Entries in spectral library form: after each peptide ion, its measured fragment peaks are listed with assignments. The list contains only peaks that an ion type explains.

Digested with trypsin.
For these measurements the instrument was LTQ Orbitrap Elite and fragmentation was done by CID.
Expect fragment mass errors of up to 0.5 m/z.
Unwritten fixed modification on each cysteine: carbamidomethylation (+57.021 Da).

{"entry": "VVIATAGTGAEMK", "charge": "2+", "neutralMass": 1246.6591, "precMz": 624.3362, "data": {"199.11": [13, "b2"], "278.15": [5, "y2"], "284.31": [2, "a3"], "312.32": [15, "b3"], "383.22": [13, "b4"], "389.19": [3, "y3-H2O"], "407.22": [6, "y3"], "424.26": [11, "y9-H2O++"], "433.29": [3, "y9++"], "456.32": [5, "a5"], "466.28": [13, "b5-H2O"], "478.20": [5, "y4"], "484.27": [6, "b5"], "516.24": [68, "y11-H2O++"], "525.25": [25, "y11++"], "535.21": [21, "y5"], "537.37": [29, "b6-H2O"], "555.32": [31, "b6"], "594.29": [10, "b7-H2O"], "636.33": [8, "y6"], "675.28": [10, "y7-H2O"], "693.31": [100, "y7"], "695.43": [11, "b8-H2O"], "713.31": [7, "b8"], "746.27": [6, "y8-H2O"], "764.37": [50, "y8"], "823.50": [5, "b10-H2O"], "841.43": [6, "b10"], "847.39": [8, "y9-H2O"], "865.40": [59, "y9"], "918.51": [18, "y10-H2O"], "936.42": [43, "y10"], "970.52": [8, "b11"], "1031.51": [15, "y11-H2O"], "1049.58": [41, "y11"], "1101.60": [4, "b12"], "1148.57": [2, "y12"]}}
ID confidence: 0.99

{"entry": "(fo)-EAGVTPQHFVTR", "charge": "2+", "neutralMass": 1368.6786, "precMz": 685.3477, "data": {"211.00": [4, "b2-H2O"], "229.06": [16, "b2"], "268.14": [4, "b3-H2O"], "276.20": [4, "y2"], "286.10": [21, "b3"], "385.17": [17, "b4"], "442.80": [16, "y7++"], "486.20": [18, "b5"], "493.24": [41, "y8++"], "522.29": [13, "y4"], "571.29": [6, "y10++"], "606.86": [17, "y11++"], "659.49": [27, "y5"], "787.43": [4, "y6"], "848.44": [6, "b8"], "867.54": [6, "y7-NH3"], "884.51": [100, "y7"], "985.51": [63, "y8"], "986.35": [5, "y8 13C"]}}
ID confidence: 0.90